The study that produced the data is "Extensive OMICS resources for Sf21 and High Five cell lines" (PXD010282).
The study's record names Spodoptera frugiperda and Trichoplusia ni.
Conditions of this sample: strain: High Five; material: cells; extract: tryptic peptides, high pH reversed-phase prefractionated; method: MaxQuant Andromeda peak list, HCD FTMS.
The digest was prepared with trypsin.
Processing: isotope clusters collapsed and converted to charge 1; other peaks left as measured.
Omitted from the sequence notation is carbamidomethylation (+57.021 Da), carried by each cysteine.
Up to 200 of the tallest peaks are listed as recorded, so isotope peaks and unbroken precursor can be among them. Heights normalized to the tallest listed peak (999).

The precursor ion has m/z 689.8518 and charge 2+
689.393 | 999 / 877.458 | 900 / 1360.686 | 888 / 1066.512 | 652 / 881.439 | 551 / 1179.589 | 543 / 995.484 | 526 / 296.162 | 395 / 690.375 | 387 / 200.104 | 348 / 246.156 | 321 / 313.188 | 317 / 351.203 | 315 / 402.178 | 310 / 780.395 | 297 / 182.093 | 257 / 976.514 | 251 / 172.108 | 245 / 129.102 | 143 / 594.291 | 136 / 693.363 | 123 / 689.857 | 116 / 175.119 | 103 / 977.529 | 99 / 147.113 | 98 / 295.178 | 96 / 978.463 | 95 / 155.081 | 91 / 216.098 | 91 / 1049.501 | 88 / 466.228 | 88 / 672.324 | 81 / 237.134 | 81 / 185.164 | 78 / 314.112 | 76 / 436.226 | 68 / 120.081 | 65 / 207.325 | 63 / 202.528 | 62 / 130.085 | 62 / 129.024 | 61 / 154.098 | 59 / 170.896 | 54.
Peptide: QALANTSVQDGFK
Certainty: 99%
Chemical formula: C59H95N17O21
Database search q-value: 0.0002
Stretches of unproven order: Q1-A2, G11-F12
Fragment ions:
147.113  y1
351.203  y3
466.228  y4
594.291  y5
693.363  y6
780.395  y7
881.439  y8
995.484  y9
1066.512  y10
1179.589  y11
200.104  b2
313.188  b3
129.102  y1-H2O
130.085  y1-NH3
978.463  y9-NH3
1049.501  y10-NH3
182.093  b2-H2O
295.178  b3-H2O
296.162  b3-NH3
172.108  a2
689.857  p²⁺
216.098  NT internal
120.081  immonium F